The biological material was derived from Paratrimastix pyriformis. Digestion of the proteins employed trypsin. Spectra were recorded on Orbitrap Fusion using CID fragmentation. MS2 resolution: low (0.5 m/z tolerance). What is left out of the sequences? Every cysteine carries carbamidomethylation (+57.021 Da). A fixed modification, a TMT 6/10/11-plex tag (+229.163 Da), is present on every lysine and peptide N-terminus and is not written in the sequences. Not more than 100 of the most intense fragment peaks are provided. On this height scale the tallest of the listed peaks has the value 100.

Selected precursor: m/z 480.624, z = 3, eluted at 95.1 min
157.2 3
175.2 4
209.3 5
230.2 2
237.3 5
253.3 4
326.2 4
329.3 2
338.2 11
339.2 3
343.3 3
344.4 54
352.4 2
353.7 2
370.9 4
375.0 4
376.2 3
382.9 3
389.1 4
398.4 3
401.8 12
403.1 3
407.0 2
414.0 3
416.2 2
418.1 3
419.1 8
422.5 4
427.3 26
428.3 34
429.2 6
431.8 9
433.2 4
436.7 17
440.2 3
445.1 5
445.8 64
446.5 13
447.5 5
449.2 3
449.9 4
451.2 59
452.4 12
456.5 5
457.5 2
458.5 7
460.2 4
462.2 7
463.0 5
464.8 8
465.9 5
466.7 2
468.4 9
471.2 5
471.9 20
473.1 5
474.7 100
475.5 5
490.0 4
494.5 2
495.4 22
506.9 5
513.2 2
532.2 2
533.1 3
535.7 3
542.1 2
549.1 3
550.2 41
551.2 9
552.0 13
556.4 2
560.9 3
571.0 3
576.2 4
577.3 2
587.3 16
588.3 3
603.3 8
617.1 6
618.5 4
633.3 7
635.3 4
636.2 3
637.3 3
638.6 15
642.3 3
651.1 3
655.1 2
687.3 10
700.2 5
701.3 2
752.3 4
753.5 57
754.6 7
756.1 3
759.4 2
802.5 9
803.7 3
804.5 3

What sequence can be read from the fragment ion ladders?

With m/z 480.624 and charge 3+, the precursor has a neutral mass of 1438.850 Da.

y series from the C-terminal end, starting value H2O + H+ (19.018):
y2 338.2: +319.2 = possibly R + Y (order not shown)
y3 451.2: +113.0 = L/I
y4 550.2: +99.0 = V
y5 687.3: +137.1 = H
y6 802.5: +115.2 = D
Remainder from the last y ion to MH+: 637.4 = an open gap

Starting from a proton (1.007), the b series reads from the N-terminus:
b1 329.3: +328.3 = V with the terminal +229.16
b2 428.3: +99.0 = V
b4 638.6: +210.3 = possibly L/I + P (order not shown)
b5 753.5: +114.9 = D

Partial sequence: VV[210.3]DHVL[319.2]. Each L may be isoleucine.

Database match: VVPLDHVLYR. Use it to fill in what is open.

210.3 = PL (calculated 210.137)
319.2 = YR (calculated 319.164)
Its calculated mass is 1438.850 Da, and the precursor gives 1438.850.

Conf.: confident
Peaks accounted for: 329.3 (b1) | 338.2 (y2) | 344.4 (y5 2+) | 401.8 (y6 2+) | 428.3 (b2) | 429.2 (b2 13C) | 436.7 (b6-H2O 2+) | 445.8 (b6 2+) | 451.2 (y3) | 452.4 (y3 13C) | 474.7 (precursor-H2O 3+) | 495.4 (b7 2+) | 550.2 (y4) | 551.2 (y4 13C) | 552.0 (b8 2+) | 638.6 (b4) | 687.3 (y5) | 753.5 (b5) | 754.6 (b5 13C) | 802.5 (y6) | 803.7 (y6 13C)